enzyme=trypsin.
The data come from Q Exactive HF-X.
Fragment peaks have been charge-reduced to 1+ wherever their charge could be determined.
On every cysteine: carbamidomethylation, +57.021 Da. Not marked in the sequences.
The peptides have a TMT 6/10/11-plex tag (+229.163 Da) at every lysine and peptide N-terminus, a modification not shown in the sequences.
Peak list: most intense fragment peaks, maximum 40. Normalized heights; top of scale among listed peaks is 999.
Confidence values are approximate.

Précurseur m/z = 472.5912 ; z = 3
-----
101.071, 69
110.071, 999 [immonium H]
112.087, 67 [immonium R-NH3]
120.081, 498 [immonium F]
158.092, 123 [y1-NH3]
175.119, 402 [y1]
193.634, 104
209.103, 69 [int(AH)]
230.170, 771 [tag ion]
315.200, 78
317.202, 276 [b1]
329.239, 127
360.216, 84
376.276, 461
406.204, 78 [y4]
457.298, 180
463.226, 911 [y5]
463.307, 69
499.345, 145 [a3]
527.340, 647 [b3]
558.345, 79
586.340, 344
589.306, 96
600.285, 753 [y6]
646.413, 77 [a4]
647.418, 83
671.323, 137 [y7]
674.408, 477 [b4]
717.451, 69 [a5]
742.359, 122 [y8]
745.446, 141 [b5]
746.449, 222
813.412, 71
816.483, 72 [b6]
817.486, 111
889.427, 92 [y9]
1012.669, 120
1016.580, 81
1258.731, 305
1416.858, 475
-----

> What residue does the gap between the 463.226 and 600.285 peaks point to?
The gap equals 137.059 and corresponds to histidine (H), which has a residue mass of 137.059.

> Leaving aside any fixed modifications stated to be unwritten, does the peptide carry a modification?
No modifications to list.

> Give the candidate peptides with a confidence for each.
SPLFAAHGGSSR
How sure: high